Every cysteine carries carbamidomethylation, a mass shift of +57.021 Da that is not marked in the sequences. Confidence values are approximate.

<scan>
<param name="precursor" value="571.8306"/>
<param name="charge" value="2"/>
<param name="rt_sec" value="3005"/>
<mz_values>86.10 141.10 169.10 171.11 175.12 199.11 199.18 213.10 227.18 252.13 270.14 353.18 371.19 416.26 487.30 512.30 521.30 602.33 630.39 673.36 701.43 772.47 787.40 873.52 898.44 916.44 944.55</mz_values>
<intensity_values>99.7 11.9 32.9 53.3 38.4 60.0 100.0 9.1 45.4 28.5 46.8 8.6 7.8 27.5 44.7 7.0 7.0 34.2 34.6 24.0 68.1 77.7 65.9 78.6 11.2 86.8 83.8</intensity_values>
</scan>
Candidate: TPATAATILQR
Match confidence: 0.99
Error: +1.0 ppm; Cleavages seen: 8 of 10; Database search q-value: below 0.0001; Observed mass: 1141.647 Da
Matched peaks: y(1) 175.12; y(3) 416.26; y(5) 630.39; y(6) 701.43; y(7) 772.47; y(8) 873.52; y(9) 944.55; y(10)^2 521.30; b(2) 199.11; b(3) 270.14; b(4) 371.19; y(10)-18^2 512.30; b(3)-18 252.13; b(4)-18 353.18; a(2) 171.11; int. PA-28 141.10; int. PA 169.10; imm. L/I 86.10
Probable co-eluting peptide: LLENADAAGLR, 2+, precursor 571.81. Ions: b(2) 227.18; y(5) 487.30; y(6) 602.33; y(7) 673.36; y(8) 787.40; y(9) 916.44

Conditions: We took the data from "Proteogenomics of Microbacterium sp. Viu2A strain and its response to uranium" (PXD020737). The sample originates from Microbacterium sp. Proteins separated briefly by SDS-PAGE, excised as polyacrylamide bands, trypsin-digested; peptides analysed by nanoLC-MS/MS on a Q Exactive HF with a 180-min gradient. Sample details: strain: Viu2A. The protein sample was treated with trypsin for digestion. Mass spectrometer used: Q Exactive HF.